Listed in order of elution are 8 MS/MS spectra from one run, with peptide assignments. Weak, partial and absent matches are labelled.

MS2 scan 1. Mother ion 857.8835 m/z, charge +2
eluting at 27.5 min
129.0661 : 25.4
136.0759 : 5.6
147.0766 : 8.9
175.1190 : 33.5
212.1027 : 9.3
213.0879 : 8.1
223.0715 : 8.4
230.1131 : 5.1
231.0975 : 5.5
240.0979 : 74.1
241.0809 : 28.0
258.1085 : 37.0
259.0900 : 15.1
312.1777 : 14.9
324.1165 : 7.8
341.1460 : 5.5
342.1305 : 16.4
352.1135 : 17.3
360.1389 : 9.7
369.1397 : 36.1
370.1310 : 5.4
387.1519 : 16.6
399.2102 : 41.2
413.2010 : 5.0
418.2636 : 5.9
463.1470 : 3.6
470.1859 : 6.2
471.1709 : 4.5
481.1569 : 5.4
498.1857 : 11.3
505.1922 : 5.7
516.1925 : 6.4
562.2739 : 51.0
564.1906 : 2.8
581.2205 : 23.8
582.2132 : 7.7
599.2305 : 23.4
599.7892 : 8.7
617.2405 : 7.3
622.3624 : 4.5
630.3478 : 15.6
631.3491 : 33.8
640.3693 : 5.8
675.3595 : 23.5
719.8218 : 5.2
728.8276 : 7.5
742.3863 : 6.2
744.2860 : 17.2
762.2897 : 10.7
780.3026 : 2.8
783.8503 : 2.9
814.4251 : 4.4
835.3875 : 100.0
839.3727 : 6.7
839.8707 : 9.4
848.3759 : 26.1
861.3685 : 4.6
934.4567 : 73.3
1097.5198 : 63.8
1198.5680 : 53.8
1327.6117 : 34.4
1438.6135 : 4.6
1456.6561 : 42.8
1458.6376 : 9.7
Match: EQEETYVC[+57.0215]IYSHR with an M+1 precursor 0.99
Modified residues: carbamidomethylation on C8; Monoisotopic mass: 1712.7464 Da; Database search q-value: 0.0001
Fragment annotation:
| m/z | ion |
|---|---|
| 175.1190 | y1 +R |
| 312.1777 | y2 +H |
| 399.2102 | y3 +S |
| 562.2739 | y4 +Y |
| 675.3595 | y5 +I |
| 835.3875 | y6 +C[+57.0215] |
| 934.4567 | y7 +V |
| 1097.5198 | y8 +Y |
| 1198.5680 | y9 +T |
| 599.7892 | y9++ |
| 1327.6117 | y10 +E |
| 1456.6561 | y11 +E |
| 728.8276 | y11++ |
| 258.1085 | b2 +EQ |
| 387.1519 | b3 +E |
| 516.1925 | b4 +E |
| 617.2405 | b5 +T |
| 780.3026 | b6 +Y |
| 719.8218 | y11-H2O++ |
| 783.8503 | y12-H2O++ |
| 240.0979 | b2-H2O |
| 241.0809 | b2-NH3 |
| 369.1397 | b3-H2O |
| 498.1857 | b4-H2O |
| 599.2305 | b5-H2O |
| 762.2897 | b6-H2O |
| 861.3685 | b7-H2O |
| 230.1131 | a2 |
| 848.3759 | p-H2O++ |
| 213.0879 | int ET-H2O |
| 231.0975 | int ET |
| 342.1305 | int EET-H2O |
| 360.1389 | int EET |
| 136.0759 | immonium Y |

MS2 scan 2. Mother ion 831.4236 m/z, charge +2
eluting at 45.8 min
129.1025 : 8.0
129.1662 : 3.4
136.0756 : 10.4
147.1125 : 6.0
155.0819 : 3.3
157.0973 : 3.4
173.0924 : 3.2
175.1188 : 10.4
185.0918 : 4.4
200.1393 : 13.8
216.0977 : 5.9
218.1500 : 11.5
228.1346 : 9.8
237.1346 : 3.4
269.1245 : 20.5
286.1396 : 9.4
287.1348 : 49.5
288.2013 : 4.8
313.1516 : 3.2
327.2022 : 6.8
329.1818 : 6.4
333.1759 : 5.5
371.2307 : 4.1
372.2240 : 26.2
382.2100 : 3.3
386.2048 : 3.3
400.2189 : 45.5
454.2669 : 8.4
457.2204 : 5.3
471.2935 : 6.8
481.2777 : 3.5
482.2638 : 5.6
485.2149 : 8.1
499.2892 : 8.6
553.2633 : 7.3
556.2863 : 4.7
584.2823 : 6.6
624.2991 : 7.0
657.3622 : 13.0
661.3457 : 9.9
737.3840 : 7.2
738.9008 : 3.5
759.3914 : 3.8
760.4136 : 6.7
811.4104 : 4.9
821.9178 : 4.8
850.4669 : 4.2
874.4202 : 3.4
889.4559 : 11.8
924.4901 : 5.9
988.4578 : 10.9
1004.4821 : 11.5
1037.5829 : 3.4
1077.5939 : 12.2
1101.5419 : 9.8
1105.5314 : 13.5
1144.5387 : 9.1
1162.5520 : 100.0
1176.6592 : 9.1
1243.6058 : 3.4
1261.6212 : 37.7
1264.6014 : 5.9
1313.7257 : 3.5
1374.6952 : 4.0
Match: ATNLVGTDEVNC[+57.0215]VLR with an M+1 precursor 0.99
Modified residues: carbamidomethylation on C12; Monoisotopic mass: 1659.8250 Da; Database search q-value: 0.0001
Fragment annotation:
| m/z | ion |
|---|---|
| 175.1188 | y1 +R |
| 288.2013 | y2 +L |
| 661.3457 | y5 +NC[+57.0215]V |
| 760.4136 | y6 +V |
| 889.4559 | y7 +E |
| 1004.4821 | y8 +D |
| 1105.5314 | y9 +T |
| 553.2633 | y9++ |
| 1162.5520 | y10 +G |
| 1261.6212 | y11 +V |
| 1374.6952 | y12 +L |
| 173.0924 | b2 +AT |
| 287.1348 | b3 +N |
| 400.2189 | b4 +L |
| 499.2892 | b5 +V |
| 657.3622 | b7 +GT |
| 1144.5387 | y10-H2O |
| 1243.6058 | y11-H2O |
| 155.0819 | b2-H2O |
| 269.1245 | b3-H2O |
| 382.2100 | b4-H2O |
| 481.2777 | b5-H2O |
| 482.2638 | b5-NH3 |
| 372.2240 | a4 |
| 471.2935 | a5 |
| 821.9178 | p-H2O++ |
| 129.1025 | int VG-CO |
| 157.0973 | int VG |
| 200.1393 | int NL-CO |
| 216.0977 | int TN |
| 228.1346 | int NL |
| 327.2022 | int NLV |
| 329.1818 | int TNL |
| 371.2307 | int LVGT |

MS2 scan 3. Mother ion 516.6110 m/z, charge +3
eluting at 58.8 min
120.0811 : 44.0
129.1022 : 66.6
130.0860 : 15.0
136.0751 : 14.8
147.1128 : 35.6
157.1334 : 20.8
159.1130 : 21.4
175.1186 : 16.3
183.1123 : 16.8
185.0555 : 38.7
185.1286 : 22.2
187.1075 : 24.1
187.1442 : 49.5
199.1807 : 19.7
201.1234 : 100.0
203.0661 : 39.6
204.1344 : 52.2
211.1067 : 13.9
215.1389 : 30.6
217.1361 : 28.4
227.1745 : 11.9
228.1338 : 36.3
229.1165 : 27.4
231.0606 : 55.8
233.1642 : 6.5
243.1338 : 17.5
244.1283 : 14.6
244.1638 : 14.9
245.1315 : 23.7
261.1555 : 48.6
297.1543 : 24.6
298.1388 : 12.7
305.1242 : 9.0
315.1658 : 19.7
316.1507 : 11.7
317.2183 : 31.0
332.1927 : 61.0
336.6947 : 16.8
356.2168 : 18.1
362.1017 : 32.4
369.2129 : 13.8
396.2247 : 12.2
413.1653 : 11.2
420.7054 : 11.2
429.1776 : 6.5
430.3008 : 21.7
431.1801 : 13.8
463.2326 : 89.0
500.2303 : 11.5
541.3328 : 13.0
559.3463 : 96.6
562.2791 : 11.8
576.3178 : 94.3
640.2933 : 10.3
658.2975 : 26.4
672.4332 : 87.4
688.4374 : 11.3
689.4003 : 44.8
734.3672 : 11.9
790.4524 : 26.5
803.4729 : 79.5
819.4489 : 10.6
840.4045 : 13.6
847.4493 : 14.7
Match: LNSVEDVTLLMANK with an M+1 precursor 0.99
Modified residues: none; Monoisotopic mass: 1545.8072 Da; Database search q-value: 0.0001
Fragment annotation:
| m/z | ion |
|---|---|
| 147.1128 | y1 +K |
| 261.1555 | y2 +N |
| 332.1927 | y3 +A |
| 463.2326 | y4 +M |
| 576.3178 | y5 +L |
| 689.4003 | y6 +L |
| 790.4524 | y7 +T |
| 228.1338 | b2 +LN |
| 315.1658 | b3 +S |
| 658.2975 | b6 +VED |
| 129.1022 | y1-H2O |
| 130.0860 | y1-NH3 |
| 244.1283 | y2-NH3 |
| 336.6947 | y6-NH3++ |
| 211.1067 | b2-NH3 |
| 297.1543 | b3-H2O |
| 298.1388 | b3-NH3 |
| 396.2247 | b4-H2O |
| 640.2933 | b6-H2O |
| 840.4045 | b8-H2O |
| 316.1507 | int SVE |
| 431.1801 | int SVED |

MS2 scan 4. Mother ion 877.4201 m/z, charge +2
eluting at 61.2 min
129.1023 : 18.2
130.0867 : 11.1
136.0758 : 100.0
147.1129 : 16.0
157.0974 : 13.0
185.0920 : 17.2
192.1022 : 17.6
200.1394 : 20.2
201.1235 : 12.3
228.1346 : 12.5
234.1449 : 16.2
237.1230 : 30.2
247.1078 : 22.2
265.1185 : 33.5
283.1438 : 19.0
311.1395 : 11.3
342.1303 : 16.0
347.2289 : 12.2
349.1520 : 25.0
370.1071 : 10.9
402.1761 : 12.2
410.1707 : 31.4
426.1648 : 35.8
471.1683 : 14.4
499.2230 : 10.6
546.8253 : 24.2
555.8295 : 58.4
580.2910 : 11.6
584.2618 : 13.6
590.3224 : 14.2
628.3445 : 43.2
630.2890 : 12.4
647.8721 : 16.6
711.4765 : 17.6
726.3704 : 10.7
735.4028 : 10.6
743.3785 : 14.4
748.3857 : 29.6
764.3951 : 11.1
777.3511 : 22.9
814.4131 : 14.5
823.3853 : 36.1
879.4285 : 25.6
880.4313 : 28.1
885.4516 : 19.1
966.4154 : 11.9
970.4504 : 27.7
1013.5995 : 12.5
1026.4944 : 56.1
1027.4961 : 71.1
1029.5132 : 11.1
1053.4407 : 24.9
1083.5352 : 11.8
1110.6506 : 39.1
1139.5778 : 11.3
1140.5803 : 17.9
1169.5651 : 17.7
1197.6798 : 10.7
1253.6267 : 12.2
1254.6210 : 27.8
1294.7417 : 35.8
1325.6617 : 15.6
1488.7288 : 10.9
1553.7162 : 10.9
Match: YTYANIFMSANELSK with an M+2 precursor 0.65; alternatively YTYAN[+0.9840]IFMSANELSK with an M+1 precursor 0.30
Either deamidation, or the instrument picked a heavier isotope.
Fragment annotation, assuming the first:
| m/z | ion |
|---|---|
| 147.1129 | y1 +K |
| 234.1449 | y2 +S |
| 347.2289 | y3 +L |
| 748.3857 | y7 |
| 879.4285 | y8 +M |
| 1026.4944 | y9 +F |
| 1139.5778 | y10 +I |
| 1253.6267 | y11 +N |
| 265.1185 | b2 +YT |
| 499.2230 | b4 +YA |
| 129.1023 | y1-H2O |
| 130.0867 | y1-NH3 |
| 247.1078 | b2-H2O |
| 410.1707 | b3-H2O |
| 237.1230 | a2 |
| 349.1520 | int YAN |
| 136.0758 | immonium Y |
| 880.4313 | y8 13C |
| 1027.4961 | y9 13C |
| 1140.5803 | y10 13C |
| 1254.6210 | y11 13C |

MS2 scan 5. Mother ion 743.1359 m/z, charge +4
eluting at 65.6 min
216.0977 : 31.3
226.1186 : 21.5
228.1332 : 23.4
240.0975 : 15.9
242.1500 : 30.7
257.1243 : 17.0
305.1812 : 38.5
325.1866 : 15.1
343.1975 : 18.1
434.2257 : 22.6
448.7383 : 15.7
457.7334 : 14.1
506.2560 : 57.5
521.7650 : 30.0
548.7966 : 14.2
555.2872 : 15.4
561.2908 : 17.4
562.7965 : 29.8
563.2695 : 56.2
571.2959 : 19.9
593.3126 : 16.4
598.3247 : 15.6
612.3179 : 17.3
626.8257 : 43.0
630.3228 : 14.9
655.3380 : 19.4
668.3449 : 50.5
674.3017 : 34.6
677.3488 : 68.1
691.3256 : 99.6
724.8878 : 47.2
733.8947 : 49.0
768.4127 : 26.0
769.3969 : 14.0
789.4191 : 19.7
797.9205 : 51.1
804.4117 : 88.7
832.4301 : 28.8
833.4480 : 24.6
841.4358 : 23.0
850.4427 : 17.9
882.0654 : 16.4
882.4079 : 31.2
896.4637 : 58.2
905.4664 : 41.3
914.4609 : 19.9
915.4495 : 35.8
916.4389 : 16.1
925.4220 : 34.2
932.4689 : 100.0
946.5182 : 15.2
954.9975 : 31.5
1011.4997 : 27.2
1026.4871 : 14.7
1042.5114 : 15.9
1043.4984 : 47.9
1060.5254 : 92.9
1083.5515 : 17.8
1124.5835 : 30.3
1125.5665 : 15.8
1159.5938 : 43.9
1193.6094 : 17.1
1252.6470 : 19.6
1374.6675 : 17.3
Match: KHQNFLQDLQTLQSQVQQIQEESAK with an M+1 precursor 0.99
Modified residues: none; Monoisotopic mass: 2967.5050 Da; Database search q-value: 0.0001
Fragment annotation:
| m/z | ion |
|---|---|
| 305.1812 | y3 +SAK |
| 434.2257 | y4 +E |
| 563.2695 | y5 +E |
| 691.3256 | y6 +Q |
| 804.4117 | y7 +I |
| 932.4689 | y8 +Q |
| 1060.5254 | y9 +Q |
| 1159.5938 | y10 +V |
| 1374.6675 | y12 +SQ |
| 655.3380 | b5 |
| 768.4127 | b6 +L |
| 896.4637 | b7 +Q |
| 448.7383 | b7++ |
| 1011.4997 | b8 +D |
| 506.2560 | b8++ |
| 1124.5835 | b9 +L |
| 562.7965 | b9++ |
| 1252.6470 | b10 +Q |
| 626.8257 | b10++ |
| 677.3488 | b11++ +T |
| 733.8947 | b12++ +L |
| 797.9205 | b13++ +Q |
| 841.4358 | b14++ +S |
| 561.2908 | b14+++ |
| 905.4664 | b15++ +Q |
| 954.9975 | b16++ +V |
| 674.3017 | y6-NH3 |
| 914.4609 | y8-H2O |
| 915.4495 | y8-NH3 |
| 457.7334 | y8-H2O++ |
| 1042.5114 | y9-H2O |
| 1043.4984 | y9-NH3 |
| 521.7650 | y9-H2O++ |
| 571.2959 | y10-H2O++ |
| 668.3449 | b11-H2O++ |
| 724.8878 | b12-H2O++ |
| 832.4301 | b14-H2O++ |
| 216.0977 | int QS |
| 228.1332 | int QV |
| 242.1500 | int LQ |
| 257.1243 | int QQ |
| 325.1866 | int LQT-H2O |
| 343.1975 | int LQT |

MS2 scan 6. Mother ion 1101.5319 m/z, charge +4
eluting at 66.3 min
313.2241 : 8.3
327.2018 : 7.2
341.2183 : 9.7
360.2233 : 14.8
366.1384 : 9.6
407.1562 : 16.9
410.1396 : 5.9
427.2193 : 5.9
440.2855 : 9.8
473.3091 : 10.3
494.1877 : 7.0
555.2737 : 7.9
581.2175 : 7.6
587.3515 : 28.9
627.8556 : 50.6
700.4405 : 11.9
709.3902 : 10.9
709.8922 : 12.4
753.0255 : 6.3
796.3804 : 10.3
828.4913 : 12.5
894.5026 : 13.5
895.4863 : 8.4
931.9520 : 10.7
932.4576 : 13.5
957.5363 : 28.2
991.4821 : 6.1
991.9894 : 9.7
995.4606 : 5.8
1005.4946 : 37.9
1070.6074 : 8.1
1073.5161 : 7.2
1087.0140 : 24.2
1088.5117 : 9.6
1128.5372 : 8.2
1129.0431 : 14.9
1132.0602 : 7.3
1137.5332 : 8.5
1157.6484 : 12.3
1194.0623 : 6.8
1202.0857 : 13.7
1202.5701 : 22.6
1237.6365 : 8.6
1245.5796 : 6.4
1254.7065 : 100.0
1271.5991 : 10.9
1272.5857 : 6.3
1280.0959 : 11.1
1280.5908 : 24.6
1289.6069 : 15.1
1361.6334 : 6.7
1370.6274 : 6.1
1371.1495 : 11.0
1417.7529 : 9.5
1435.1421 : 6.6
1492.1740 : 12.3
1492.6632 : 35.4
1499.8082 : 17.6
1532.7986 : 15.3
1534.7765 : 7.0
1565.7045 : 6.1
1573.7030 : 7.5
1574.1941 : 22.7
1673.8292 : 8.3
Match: LGGIVKPNDGIC[+57.0215]HLSEDGFYTESSYQDYPSIEQINLNVK with an M+3 precursor 0.90; alternatively LGGIVKPNDGIC[+57.0215]HLSEDGFYTESSYQ[+0.9840]DYPSIEQINLNVK with an M+2 precursor 0.10
Either deamidation, or the instrument picked a heavier isotope.
Modified residues: carbamidomethylation on C12; Monoisotopic mass: 4399.0954 Da; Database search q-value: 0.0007
Fragment annotation, assuming the first:
| m/z | ion |
|---|---|
| 360.2233 | y3 +NVK |
| 473.3091 | y4 +L |
| 587.3515 | y5 +N |
| 700.4405 | y6 +I |
| 828.4913 | y7 +Q |
| 957.5363 | y8 +E |
| 1070.6074 | y9 +I |
| 1157.6484 | y10 +S |
| 1254.7065 | y11 +P |
| 627.8556 | y11++ |
| 1417.7529 | y12 +Y |
| 709.3902 | y12++ |
| 1532.7986 | y13 +D |
| 341.2183 | b4 |
| 440.2855 | b5 +V |
| 894.5026 | b9 |
| 931.9520 | b18++ |
| 1005.4946 | b19++ +F |
| 1087.0140 | b20++ +Y |
| 1137.5332 | b21++ +T |
| 1245.5796 | b23++ +ES |
| 1370.6274 | b25++ +SY |
| 1492.1740 | b27++ +QD |
| 1573.7030 | b28++ +Y |
| 1289.6069 | y22-NH3++ |
| 1673.8292 | b16-NH3 |
| 1128.5372 | b21-H2O++ |
| 1129.0431 | b21-NH3++ |
| 1280.0959 | b24-H2O++ |
| 1280.5908 | b24-NH3++ |
| 1361.6334 | b25-H2O++ |
| 313.2241 | a4 |
| 327.2018 | int LNV |
| 407.1562 | int YQD |
| 427.2193 | int PSIE |
| 494.1877 | int SYQD |
| 555.2737 | int PSIEQ |
| 709.8922 | y12++ 13C |
| 932.4576 | b18++ 13C |
| 1492.6632 | b27++ 13C |
| 1574.1941 | b28++ 13C |

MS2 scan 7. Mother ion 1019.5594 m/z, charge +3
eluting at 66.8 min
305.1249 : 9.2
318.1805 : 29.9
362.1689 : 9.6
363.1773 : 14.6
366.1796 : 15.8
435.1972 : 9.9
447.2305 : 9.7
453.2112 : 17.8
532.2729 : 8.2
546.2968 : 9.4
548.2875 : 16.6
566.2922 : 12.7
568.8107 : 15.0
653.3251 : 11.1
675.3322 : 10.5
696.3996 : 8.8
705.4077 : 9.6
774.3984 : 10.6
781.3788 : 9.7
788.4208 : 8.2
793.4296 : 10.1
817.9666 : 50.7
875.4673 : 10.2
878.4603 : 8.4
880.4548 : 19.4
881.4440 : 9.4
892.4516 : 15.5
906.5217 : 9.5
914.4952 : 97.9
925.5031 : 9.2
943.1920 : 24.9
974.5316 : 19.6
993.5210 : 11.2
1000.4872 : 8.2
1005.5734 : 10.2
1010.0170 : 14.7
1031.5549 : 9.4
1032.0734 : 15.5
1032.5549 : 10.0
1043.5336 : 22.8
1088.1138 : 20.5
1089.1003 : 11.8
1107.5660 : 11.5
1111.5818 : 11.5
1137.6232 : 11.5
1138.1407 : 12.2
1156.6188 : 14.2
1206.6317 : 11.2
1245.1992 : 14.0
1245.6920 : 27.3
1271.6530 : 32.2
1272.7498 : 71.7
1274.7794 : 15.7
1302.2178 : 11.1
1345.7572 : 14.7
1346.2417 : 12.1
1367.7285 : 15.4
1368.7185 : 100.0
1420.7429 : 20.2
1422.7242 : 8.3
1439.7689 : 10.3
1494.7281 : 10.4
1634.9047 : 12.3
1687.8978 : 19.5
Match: IDHSLSQVINVVDPQHPAVVITTITTTR with an M+2 precursor 0.99
Modified residues: none; Monoisotopic mass: 3053.6509 Da; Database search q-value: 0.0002
Fragment annotation:
| m/z | ion |
|---|---|
| 793.4296 | y7 |
| 906.5217 | y8 +I |
| 1272.7498 | y12 |
| 705.4077 | y13++ +H |
| 1634.9047 | y15 +PQ |
| 817.9666 | y15++ |
| 875.4673 | y16++ +D |
| 974.5316 | y18++ +VV |
| 1031.5549 | y19++ +N |
| 1088.1138 | y20++ +I |
| 1137.6232 | y21++ +V |
| 1245.1992 | y23++ +SQ |
| 366.1796 | b3 +IDH |
| 453.2112 | b4 +S |
| 566.2922 | b5 +L |
| 653.3251 | b6 +S |
| 781.3788 | b7 +Q |
| 880.4548 | b8 +V |
| 993.5210 | b9 +I |
| 1107.5660 | b10 +N |
| 1206.6317 | b11 +V |
| 1420.7429 | b13 +VD |
| 696.3996 | y13-H2O++ |
| 435.1972 | b4-H2O |
| 548.2875 | b5-H2O |
| 363.1773 | int PQH |
| 1245.6920 | y23++ 13C |

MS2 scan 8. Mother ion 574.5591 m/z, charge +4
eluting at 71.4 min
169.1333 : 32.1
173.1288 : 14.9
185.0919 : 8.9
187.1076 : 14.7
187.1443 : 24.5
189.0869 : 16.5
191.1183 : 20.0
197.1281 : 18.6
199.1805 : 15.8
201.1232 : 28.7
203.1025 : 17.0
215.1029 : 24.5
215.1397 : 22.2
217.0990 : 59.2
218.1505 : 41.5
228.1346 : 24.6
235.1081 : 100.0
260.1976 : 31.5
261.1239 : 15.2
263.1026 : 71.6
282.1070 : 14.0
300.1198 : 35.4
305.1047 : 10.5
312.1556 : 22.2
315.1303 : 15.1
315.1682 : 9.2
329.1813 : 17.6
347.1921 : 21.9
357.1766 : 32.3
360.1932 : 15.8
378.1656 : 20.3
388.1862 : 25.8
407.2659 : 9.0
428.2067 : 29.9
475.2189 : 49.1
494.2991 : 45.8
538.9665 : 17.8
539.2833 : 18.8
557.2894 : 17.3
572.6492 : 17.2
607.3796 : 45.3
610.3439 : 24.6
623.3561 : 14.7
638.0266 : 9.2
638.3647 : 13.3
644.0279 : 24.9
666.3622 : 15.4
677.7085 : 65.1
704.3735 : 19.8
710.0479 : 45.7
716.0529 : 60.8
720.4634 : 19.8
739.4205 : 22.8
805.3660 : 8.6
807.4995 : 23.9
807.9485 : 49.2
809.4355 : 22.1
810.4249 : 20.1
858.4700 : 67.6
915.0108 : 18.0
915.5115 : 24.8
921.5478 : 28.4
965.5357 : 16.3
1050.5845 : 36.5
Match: FDTTITHADKIENSLLSFLK with an M+2 precursor 0.99
Modified residues: none; Monoisotopic mass: 2292.2002 Da; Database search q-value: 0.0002
Fragment annotation:
| m/z | ion |
|---|---|
| 260.1976 | y2 +LK |
| 407.2659 | y3 +F |
| 494.2991 | y4 +S |
| 607.3796 | y5 +L |
| 720.4634 | y6 +L |
| 807.4995 | y7 +S |
| 921.5478 | y8 +N |
| 1050.5845 | y9 +E |
| 739.4205 | y13++ |
| 807.9485 | y14++ +H |
| 538.9665 | y14+++ |
| 858.4700 | y15++ +T |
| 572.6492 | y15+++ |
| 915.0108 | y16++ +I |
| 610.3439 | y16+++ |
| 965.5357 | y17++ +T |
| 644.0279 | y17+++ |
| 677.7085 | y18+++ +T |
| 716.0529 | y19+++ +D |
| 263.1026 | b2 +FD |
| 235.1081 | a2 |
| 173.1288 | int SL-CO |
| 185.0919 | int TT-H2O |
| 187.1443 | int TI-CO |
| 197.1281 | int TI-H2O |
| 201.1232 | int SL |
| 203.1025 | int TT |
| 215.1397 | int TI |
| 315.1682 | int ADK |
| 357.1766 | int IEN |
| 915.5115 | y16++ 13C |

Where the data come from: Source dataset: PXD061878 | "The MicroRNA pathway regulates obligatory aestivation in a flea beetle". The sample material stems from Psylliodes chrysocephalus. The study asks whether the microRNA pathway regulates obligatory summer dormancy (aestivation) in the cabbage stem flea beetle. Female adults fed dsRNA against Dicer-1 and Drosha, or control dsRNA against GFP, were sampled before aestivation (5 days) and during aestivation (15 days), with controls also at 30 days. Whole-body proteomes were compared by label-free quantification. Experimental condition: material: whole body, adult females (pool of 4). The digestion used trypsin. Note that the data were acquired on Q Exactive with HCD fragmentation.